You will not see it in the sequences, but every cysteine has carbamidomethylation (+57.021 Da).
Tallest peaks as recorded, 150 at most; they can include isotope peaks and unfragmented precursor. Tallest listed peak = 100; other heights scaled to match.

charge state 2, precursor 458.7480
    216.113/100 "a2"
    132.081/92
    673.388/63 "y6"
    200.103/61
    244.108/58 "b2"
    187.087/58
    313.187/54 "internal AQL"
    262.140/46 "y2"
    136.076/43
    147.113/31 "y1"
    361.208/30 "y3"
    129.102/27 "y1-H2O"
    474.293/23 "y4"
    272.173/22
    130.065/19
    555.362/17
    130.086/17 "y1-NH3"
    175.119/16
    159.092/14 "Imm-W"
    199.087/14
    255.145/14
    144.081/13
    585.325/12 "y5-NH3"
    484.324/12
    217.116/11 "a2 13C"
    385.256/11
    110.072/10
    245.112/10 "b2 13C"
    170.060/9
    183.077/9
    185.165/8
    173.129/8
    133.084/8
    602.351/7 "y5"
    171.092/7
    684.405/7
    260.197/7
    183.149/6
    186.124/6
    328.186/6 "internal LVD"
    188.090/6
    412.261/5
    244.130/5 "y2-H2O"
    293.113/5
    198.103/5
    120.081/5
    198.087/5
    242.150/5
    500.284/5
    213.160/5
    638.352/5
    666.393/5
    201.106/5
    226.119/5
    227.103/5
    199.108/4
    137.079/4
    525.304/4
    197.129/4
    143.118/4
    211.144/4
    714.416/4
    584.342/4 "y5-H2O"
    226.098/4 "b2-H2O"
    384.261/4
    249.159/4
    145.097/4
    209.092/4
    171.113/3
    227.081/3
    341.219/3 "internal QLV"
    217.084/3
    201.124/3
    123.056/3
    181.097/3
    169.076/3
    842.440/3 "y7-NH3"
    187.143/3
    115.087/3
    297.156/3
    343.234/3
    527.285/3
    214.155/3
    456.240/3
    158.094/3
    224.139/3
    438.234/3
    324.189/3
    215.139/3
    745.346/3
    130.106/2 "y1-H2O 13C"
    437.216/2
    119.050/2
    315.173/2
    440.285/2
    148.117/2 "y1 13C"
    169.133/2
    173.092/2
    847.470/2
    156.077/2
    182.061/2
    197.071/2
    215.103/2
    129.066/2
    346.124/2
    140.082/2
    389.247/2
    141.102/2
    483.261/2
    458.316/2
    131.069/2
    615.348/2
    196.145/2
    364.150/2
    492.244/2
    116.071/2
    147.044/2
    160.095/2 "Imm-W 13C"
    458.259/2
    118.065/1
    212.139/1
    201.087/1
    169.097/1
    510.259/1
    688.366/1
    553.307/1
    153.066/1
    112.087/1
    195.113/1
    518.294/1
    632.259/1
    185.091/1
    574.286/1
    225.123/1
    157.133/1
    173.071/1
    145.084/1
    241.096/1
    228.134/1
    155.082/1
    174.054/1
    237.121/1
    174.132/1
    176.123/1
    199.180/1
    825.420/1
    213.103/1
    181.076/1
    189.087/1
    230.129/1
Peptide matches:
1. GWAQLVDK (secure, 99%)
Mass error: +0.0 ppm | Observed mass: 915.481 Da | Order not fixed by the main ion series: G1-W2

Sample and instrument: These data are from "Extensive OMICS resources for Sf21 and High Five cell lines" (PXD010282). Species in the dataset: Spodoptera frugiperda and Trichoplusia ni. Digestion was done with trypsin. Fragments with a clear isotope pattern were recalculated as singly charged ions.